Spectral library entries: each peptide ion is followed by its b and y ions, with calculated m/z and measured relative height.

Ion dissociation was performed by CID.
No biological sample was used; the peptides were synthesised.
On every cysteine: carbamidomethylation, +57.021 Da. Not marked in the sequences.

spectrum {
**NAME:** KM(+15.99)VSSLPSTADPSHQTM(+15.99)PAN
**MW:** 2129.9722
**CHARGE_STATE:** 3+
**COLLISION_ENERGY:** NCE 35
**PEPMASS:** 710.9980
m/z,intensità,assegnazione
204.10,1,y(2)
276.14,1,b(2)
301.15,10,y(3)
375.21,1,b(3)
380.21,1,b(7)(2+)
423.72,1,b(8)(2+)
448.19,1,y(4)
462.24,1,b(4)
474.25,1,b(9)(2+)
499.72,2,y(9)(2+)
509.77,1,b(10)(2+)
549.23,1,y(5)
549.27,1,b(5)
557.24,1,y(10)(2+)
567.28,2,b(11)(2+)
592.75,1,y(11)(2+)
615.81,1,b(12)(2+)
643.28,5,y(12)(2+)
659.32,1,b(13)(2+)
662.35,2,b(6)
686.79,1,y(13)(2+)
727.85,1,b(14)(2+)
735.32,2,y(14)(2+)
759.41,1,b(7)
814.35,1,y(7)
835.38,1,y(16)(2+)
842.40,2,b(16)(2+)
846.44,1,b(8)
878.89,1,y(17)(2+)
901.38,1,y(8)
915.92,100,b(17)(2+)
928.43,1,y(18)(2+)
947.49,1,b(9)
964.45,1,b(18)(2+)
998.44,2,y(9)
999.97,7,b(19)(2+)
1001.95,1,y(19)(2+)
1018.52,1,b(10)
1113.46,1,y(10)
1133.55,1,b(11)
1184.50,1,y(11)
1285.55,1,y(12)
1683.80,1,b(16)
}

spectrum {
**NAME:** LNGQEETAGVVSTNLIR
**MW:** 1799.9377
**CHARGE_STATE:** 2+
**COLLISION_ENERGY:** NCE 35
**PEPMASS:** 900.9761
m/z,intensità,assegnazione
285.16,1,b(3)
288.20,2,y(2)
401.29,4,y(3)
413.21,2,b(4)
479.79,1,y(9)(2+)
515.31,8,y(10)(2+)
515.33,8,y(4)
542.26,3,b(5)
616.38,18,y(5)
630.35,1,y(12)(2+)
671.30,3,b(6)
703.41,89,y(6)
758.90,3,y(14)(2+)
772.35,7,b(7)
787.41,8,y(15)(2+)
802.48,100,y(7)
843.38,15,b(8)
844.43,6,y(16)(2+)
901.55,1,y(8)
958.57,82,y(9)
999.47,28,b(10)
1029.61,33,y(10)
1098.54,27,b(11)
1130.65,33,y(11)
1185.57,4,b(12)
1259.70,20,y(12)
1286.62,2,b(13)
1388.74,12,y(13)
1400.67,1,b(14)
1513.75,3,b(15)
1516.80,1,y(14)
1573.82,2,y(15)
1626.83,6,b(16)
1687.86,1,y(16)
}

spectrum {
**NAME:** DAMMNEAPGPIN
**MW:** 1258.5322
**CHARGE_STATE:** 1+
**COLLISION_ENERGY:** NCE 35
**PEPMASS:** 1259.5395
m/z,intensità,assegnazione
400.22,1,y(4)
497.27,100,y(5)
568.31,16,y(6)
692.24,1,b(6)
697.35,1,y(7)
763.27,7,b(7)
811.39,2,y(8)
860.33,1,b(8)
917.35,6,b(9)
942.43,1,y(9)
1014.40,2,b(10)
1073.48,3,y(10)
1127.49,49,b(11)
1144.51,2,y(11)
}

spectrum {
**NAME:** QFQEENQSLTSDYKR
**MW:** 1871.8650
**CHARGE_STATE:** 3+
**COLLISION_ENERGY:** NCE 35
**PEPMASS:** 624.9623
m/z,intensità,assegnazione
175.12,1,y(1)
233.64,2,y(3)(2+)
276.13,4,b(2)
291.16,1,y(4)(2+)
303.21,1,y(2)
334.67,2,y(5)(2+)
385.20,13,y(6)(2+)
404.19,1,b(3)
441.74,5,y(7)(2+)
466.28,6,y(3)
485.25,15,y(8)(2+)
533.24,20,b(4)
549.28,9,y(9)(2+)
581.30,8,y(4)
606.30,57,y(10)(2+)
662.28,7,b(5)
668.34,14,y(5)
670.83,65,y(11)(2+)
735.35,100,y(12)(2+)
769.38,31,y(6)
776.32,1,b(6)
799.38,44,y(13)(2+)
849.88,1,b(14)(2+)
872.91,4,y(14)(2+)
882.47,8,y(7)
904.38,1,b(7)
969.50,8,y(8)
991.41,1,b(8)
1097.56,1,y(9)
1104.50,1,b(9)
1205.54,1,b(10)
1211.60,1,y(10)
1292.58,1,b(11)
1340.64,1,y(11)
1407.60,1,b(12)
1570.67,1,b(13)
}

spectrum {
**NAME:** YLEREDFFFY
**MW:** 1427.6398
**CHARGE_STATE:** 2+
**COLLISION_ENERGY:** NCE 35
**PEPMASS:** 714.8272
m/z,intensità,assegnazione
277.15,2,b(2)
329.15,45,y(2)
346.17,1,b(5)(2+)
403.69,1,b(6)(2+)
406.20,1,b(3)
476.22,10,y(3)
477.22,3,b(7)(2+)
512.23,1,y(7)(2+)
550.76,20,b(8)(2+)
562.30,6,b(4)
576.75,1,y(8)(2+)
623.29,8,y(4)
624.29,90,b(9)(2+)
633.30,2,y(9)(2+)
691.34,11,b(5)
738.31,1,y(5)
806.37,10,b(6)
867.36,1,y(6)
953.44,32,b(7)
1023.46,2,y(7)
1100.50,100,b(8)
1152.50,6,y(8)
1247.57,23,b(9)
1265.58,1,y(9)
}

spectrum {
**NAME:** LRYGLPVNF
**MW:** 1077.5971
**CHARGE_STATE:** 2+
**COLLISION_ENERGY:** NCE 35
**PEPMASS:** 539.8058
m/z,intensità,assegnazione
166.09,4,y(1)
270.19,3,b(2)
280.13,22,y(2)
350.71,2,b(6)(2+)
379.20,1,y(3)
400.24,3,b(7)(2+)
433.26,2,b(3)
457.27,60,b(8)(2+)
476.25,84,y(4)
483.26,1,y(8)(2+)
490.28,2,b(4)
589.33,1,y(5)
603.36,100,b(5)
646.36,1,y(6)
700.41,1,b(6)
799.48,47,b(7)
809.42,6,y(7)
913.53,11,b(8)
}

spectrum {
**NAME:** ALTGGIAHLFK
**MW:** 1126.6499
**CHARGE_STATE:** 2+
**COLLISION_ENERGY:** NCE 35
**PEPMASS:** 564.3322
m/z,intensità,assegnazione
185.13,7,b(2)
286.18,6,b(3)
294.18,11,y(2)
308.18,1,y(5)(2+)
343.20,1,b(4)
361.20,1,b(8)(2+)
364.73,1,y(6)(2+)
393.24,2,y(7)(2+)
400.22,4,b(5)
407.27,9,y(3)
417.75,1,b(9)(2+)
421.75,6,y(8)(2+)
472.27,100,y(9)(2+)
491.28,1,b(10)(2+)
513.30,6,b(6)
528.81,10,y(10)(2+)
544.32,14,y(4)
584.34,5,b(7)
615.36,26,y(5)
721.40,9,b(8)
728.45,8,y(6)
785.47,13,y(7)
834.48,15,b(9)
842.49,27,y(8)
943.54,41,y(9)
981.55,11,b(10)
1056.62,1,y(10)
}

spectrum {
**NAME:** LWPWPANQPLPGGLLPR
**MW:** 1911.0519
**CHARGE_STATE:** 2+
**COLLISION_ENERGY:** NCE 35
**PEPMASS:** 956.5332
m/z,intensità,assegnazione
272.17,2,y(2)
300.17,3,b(2)
385.26,3,y(3)
397.22,4,b(3)
460.29,1,y(9)(2+)
498.34,1,y(4)
524.32,1,y(10)(2+)
555.36,6,y(5)
581.34,1,y(11)(2+)
583.30,8,b(4)
612.38,1,y(6)
616.86,1,y(12)(2+)
665.39,91,y(13)(2+)
680.36,1,b(5)
709.44,33,y(7)
751.39,2,b(6)
822.52,2,y(8)
865.44,3,b(7)
899.99,14,y(16)(2+)
919.57,53,y(9)
993.49,10,b(8)
1047.63,11,y(10)
1090.55,1,b(9)
1161.67,7,y(11)
1203.63,10,b(10)
1232.71,3,y(12)
1300.68,1,b(11)
1329.76,100,y(13)
1357.71,1,b(12)
1515.84,4,y(14)
1527.81,3,b(14)
1612.90,11,y(15)
1640.89,4,b(15)
1737.95,1,b(16)
}

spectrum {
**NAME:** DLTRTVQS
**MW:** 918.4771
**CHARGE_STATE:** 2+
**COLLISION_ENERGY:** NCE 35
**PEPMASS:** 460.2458
m/z,intensità,assegnazione
229.12,10,b(2)
234.11,13,y(2)
294.16,1,b(5)(2+)
330.17,4,b(3)
333.18,2,y(3)
343.70,5,b(6)(2+)
346.19,1,y(6)(2+)
402.73,1,y(7)(2+)
407.72,100,b(7)(2+)
434.22,5,y(4)
486.27,4,b(4)
587.31,5,b(5)
590.33,6,y(5)
686.38,41,b(6)
691.37,28,y(6)
804.46,1,y(7)
814.44,13,b(7)
}

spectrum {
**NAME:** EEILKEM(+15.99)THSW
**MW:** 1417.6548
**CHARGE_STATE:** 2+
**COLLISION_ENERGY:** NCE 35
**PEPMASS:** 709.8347
m/z,intensità,assegnazione
205.10,4,y(1)
259.09,38,b(2)
292.13,42,y(2)
307.18,1,b(5)(2+)
339.14,1,y(5)(2+)
371.70,2,b(6)(2+)
372.18,43,b(3)
429.19,21,y(3)
467.71,31,y(7)(2+)
485.26,17,b(4)
495.74,1,b(8)(2+)
524.25,30,y(8)(2+)
530.24,21,y(4)
564.27,53,b(9)(2+)
580.79,86,y(9)(2+)
607.79,100,b(10)(2+)
613.36,20,b(5)
645.31,45,y(10)(2+)
742.40,26,b(6)
806.31,80,y(6)
889.43,12,b(7)
934.41,91,y(7)
990.48,11,b(8)
1047.49,55,y(8)
1127.54,34,b(9)
1160.58,11,y(9)
1214.57,4,b(10)
}

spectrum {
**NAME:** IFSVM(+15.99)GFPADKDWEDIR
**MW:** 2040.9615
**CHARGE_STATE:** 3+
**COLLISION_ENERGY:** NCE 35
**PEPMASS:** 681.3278
m/z,intensità,assegnazione
202.12,1,y(3)(2+)
261.16,6,b(2)
288.20,16,y(2)
348.19,2,b(3)
359.68,1,y(5)(2+)
403.23,2,y(3)
417.19,1,y(6)(2+)
447.26,2,b(4)
481.24,2,y(7)(2+)
532.27,6,y(4)
574.27,2,y(9)(2+)
594.30,10,b(5)
605.30,1,b(11)(2+)
622.80,14,y(10)(2+)
651.32,3,b(6)
696.33,3,y(11)(2+)
718.35,3,y(5)
724.84,10,y(12)(2+)
798.36,28,y(13)(2+)
798.39,28,b(7)
820.38,2,b(14)(2+)
833.38,10,y(6)
847.90,11,y(14)(2+)
877.89,17,b(15)(2+)
891.41,100,y(15)(2+)
895.44,1,b(8)
934.43,3,b(16)(2+)
961.47,2,y(7)
964.95,11,y(16)(2+)
1076.50,1,y(8)
1081.50,1,b(10)
1147.54,1,y(9)
1209.60,1,b(11)
1244.59,1,y(10)
1324.62,1,b(12)
1448.68,1,y(12)
1510.70,1,b(13)
}

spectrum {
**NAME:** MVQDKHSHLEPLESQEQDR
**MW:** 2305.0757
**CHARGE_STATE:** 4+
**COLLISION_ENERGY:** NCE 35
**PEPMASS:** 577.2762
m/z,intensità,assegnazione
175.12,1,y(1)
209.61,1,y(3)(2+)
231.12,1,b(2)
247.12,1,b(6)(3+)
274.13,2,y(4)(2+)
276.13,1,b(7)(3+)
290.15,3,y(2)
338.16,3,y(5)(2+)
359.17,1,b(3)
359.52,1,b(9)(3+)
370.18,1,b(6)(2+)
381.67,12,y(6)(2+)
402.53,1,b(10)(3+)
418.20,14,y(3)
434.88,4,b(11)(3+)
446.19,3,y(7)(2+)
472.57,3,b(12)(3+)
474.20,2,b(4)
482.23,1,b(8)(2+)
502.74,1,y(8)(2+)
515.59,25,b(13)(3+)
523.25,1,y(13)(3+)
538.77,8,b(9)(2+)
544.60,20,b(14)(3+)
547.25,25,y(4)
551.26,6,y(9)(2+)
568.94,100,y(14)(3+)
602.30,1,b(5)
603.29,9,b(10)(2+)
611.63,1,y(15)(3+)
615.78,1,y(10)(2+)
630.30,21,b(16)(3+)
651.82,4,b(11)(2+)
672.33,1,y(11)(2+)
675.31,6,y(5)
692.66,1,y(17)(3+)
708.36,22,b(12)(2+)
711.33,2,b(18)(3+)
725.69,1,y(18)(3+)
739.36,2,b(6)
740.85,1,y(12)(2+)
762.34,7,y(6)
816.40,8,b(14)(2+)
826.39,1,b(7)
852.90,1,y(14)(2+)
891.38,2,y(7)
944.95,1,b(16)(2+)
963.45,1,b(8)
974.46,1,y(16)(2+)
1008.98,1,b(17)(2+)
1038.49,1,y(17)(2+)
1076.53,1,b(9)
1088.02,1,y(18)(2+)
1101.52,1,y(9)
1205.57,1,b(10)
}